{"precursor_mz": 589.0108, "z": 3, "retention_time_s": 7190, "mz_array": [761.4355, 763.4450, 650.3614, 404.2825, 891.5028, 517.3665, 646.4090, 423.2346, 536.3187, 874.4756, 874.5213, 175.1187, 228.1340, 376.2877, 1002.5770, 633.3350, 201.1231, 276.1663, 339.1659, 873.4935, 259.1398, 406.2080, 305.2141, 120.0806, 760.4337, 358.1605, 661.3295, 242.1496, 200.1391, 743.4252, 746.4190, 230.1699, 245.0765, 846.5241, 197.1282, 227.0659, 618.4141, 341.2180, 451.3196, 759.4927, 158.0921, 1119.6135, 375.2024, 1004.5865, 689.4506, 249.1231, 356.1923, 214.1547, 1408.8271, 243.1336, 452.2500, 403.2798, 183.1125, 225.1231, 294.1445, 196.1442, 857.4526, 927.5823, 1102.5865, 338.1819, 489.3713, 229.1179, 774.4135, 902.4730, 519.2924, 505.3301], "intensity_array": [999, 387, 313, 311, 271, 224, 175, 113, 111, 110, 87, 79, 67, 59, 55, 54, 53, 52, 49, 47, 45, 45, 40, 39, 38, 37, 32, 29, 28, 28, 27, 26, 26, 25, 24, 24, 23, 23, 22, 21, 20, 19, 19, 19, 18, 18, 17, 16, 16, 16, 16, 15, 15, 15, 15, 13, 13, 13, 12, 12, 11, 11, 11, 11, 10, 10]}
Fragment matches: {"175.1187": "y1+", "276.1663": "y2+", "423.2346": "y3+", "536.3187": "y4+", "650.3614": "y5+", "763.4450": "y6+", "891.5028": "y7+", "1004.5865": "y8+", "1119.6135": "y9+", "404.2825": "b1+", "517.3665": "b2+", "646.4090": "b3+", "761.4355": "b4+", "874.5213": "b5+", "1002.5770": "b6+", "158.0921": "y1-NH3+", "259.1398": "y2-NH3+", "406.2080": "y3-NH3+", "519.2924": "y4-NH3+", "633.3350": "y5-NH3+", "746.4190": "y6-NH3+", "873.4935": "y7-H2O+", "874.4756": "y7-NH3+", "1102.5865": "y9-NH3+", "743.4252": "b4-H2O+", "376.2877": "a1+", "489.3713": "a2+", "618.4141": "a3+", "846.5241": "a5+", "200.1391": "internal-LN-CO", "201.1231": "internal-DI-CO", "214.1547": "internal-IQ-CO", "225.1231": "internal-LE-H2O", "227.0659": "internal-ED-H2O", "228.1340": "internal-LN", "229.1179": "internal-DI", "242.1496": "internal-IQ", "243.1336": "internal-LE", "245.0765": "internal-ED", "249.1231": "internal-FT", "341.2180": "internal-LNL", "356.1923": "internal-QLN", "358.1605": "internal-LED", "375.2024": "internal-NLF", "120.0806": "immonium F", "305.2141": "whole tag"}
Rank 1: (tmtpro)-VLEDIQLNLFTR [high, 99%]
Modifications: a TMTpro tag on the N-terminus
Formula: C74[13C]7H134N18[15N]2O23
Precursor error: -0.0 ppm
Cleavages seen: 11 of 11
Source protein: Bifunctional glutamate/proline--tRNA ligase (Eprs1, Q8CGC7)
Residues: 1404-1415
Protein's organism: Mus musculus
Measured neutral mass: 1764.011 Da
Stretches of unproven order: none

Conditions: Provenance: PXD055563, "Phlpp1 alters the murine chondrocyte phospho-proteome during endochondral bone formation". Taxonomy: Mus musculus. Sample conditions: material: chondrocytes; extract: total protein (unenriched); fraction: 12. Digestion enzyme: trypsin. Data acquired on Orbitrap Fusion Lumos.